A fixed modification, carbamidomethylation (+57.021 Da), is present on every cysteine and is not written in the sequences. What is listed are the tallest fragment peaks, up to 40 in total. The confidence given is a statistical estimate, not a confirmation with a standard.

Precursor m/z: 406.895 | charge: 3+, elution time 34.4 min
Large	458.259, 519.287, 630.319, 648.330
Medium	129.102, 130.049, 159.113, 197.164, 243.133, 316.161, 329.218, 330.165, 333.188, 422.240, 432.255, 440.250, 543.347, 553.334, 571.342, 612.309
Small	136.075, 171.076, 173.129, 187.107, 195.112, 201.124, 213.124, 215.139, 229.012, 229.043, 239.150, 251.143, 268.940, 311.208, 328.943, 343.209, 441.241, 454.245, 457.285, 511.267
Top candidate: KSIELESVRGT (99%)
Mods: none; Bonds covered: 6 of 10; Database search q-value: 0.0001; Protein match: Neurofilament medium polypeptide (NEFM, P07197); Residues: 327-337
Peaks accounted for: y3 = 333.19, y4 = 432.26, y5 = 519.29, y6 = 648.33, b3 = 329.22, b4 = 458.26, b5 = 571.34, y3-NH3 = 316.16, y5-H2O(2+) = 251.14, y6-H2O = 630.32, b3-H2O = 311.21, b4-H2O = 440.25, b5-H2O = 553.33, a5 = 543.35, int. SV-CO = 159.11, int. SI-CO = 173.13, int. SV = 187.11, int. SI = 201.12, int. IE-CO = 215.14, int. IE = 243.13, int. SIE = 330.17, int. SVR = 343.21

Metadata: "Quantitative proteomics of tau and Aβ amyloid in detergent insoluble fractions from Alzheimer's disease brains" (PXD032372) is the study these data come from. In terms of species, the sample is from Homo sapiens. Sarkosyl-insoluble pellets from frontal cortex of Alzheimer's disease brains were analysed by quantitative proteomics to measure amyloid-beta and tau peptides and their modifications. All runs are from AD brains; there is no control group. Conditions of this sample: material: frontal cortex; clinical group: Alzheimer's disease. Peptides were produced with Lys-N as the protease. Peptides were fragmented with HCD and the spectra were recorded on Orbitrap Eclipse.